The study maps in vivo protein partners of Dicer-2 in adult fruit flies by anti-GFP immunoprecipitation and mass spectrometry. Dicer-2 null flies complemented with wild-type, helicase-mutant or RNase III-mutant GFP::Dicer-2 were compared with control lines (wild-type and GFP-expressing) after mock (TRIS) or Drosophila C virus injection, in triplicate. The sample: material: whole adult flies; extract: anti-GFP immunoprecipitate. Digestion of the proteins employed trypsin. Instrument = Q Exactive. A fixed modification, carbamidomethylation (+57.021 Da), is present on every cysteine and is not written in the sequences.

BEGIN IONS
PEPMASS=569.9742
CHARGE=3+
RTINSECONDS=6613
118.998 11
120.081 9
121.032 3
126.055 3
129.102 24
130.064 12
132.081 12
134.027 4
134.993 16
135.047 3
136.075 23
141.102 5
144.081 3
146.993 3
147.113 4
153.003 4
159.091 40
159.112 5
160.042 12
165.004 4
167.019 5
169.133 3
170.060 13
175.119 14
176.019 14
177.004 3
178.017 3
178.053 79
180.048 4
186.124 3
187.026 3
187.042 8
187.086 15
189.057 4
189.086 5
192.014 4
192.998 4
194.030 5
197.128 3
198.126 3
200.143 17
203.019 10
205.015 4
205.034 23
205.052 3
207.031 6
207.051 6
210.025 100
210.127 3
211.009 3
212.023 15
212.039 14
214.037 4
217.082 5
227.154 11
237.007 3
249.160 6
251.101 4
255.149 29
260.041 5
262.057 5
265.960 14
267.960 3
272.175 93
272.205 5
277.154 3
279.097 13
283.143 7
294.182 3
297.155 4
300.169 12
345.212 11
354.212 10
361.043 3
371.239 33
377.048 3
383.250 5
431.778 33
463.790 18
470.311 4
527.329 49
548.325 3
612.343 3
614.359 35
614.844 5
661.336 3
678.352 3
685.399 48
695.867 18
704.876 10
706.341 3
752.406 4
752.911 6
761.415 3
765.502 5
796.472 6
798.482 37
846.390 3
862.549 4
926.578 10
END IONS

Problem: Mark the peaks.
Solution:
- 175.119: y1 +R
- 272.175: y2 +P
- 371.239: y3 +V
- 186.124: y3²⁺
- 685.399: y6 +TGR
- 704.876: y11²⁺
- 761.415: y12²⁺ +L
- 300.169: b2 +WL
- 255.149: y2-NH3
- 354.212: y3-NH3
- 695.867: y11-H2O²⁺
- 752.406: y12-H2O²⁺
- 752.911: y12-NH3²⁺
- 120.081: imm. F
- 136.075: imm. Y
- 159.091: imm. W

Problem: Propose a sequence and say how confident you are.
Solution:
#1 WLQREFYTGRVPR, 99%

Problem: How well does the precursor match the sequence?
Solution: Expected m/z 569.9741; deviation +0.2 ppm.

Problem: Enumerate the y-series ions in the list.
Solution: y1, y2, y3, y6, y11 and y12.

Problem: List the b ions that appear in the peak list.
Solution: b2.

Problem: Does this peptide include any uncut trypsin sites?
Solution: The missed-cleavage count is 2, with no cut after R4 and R10.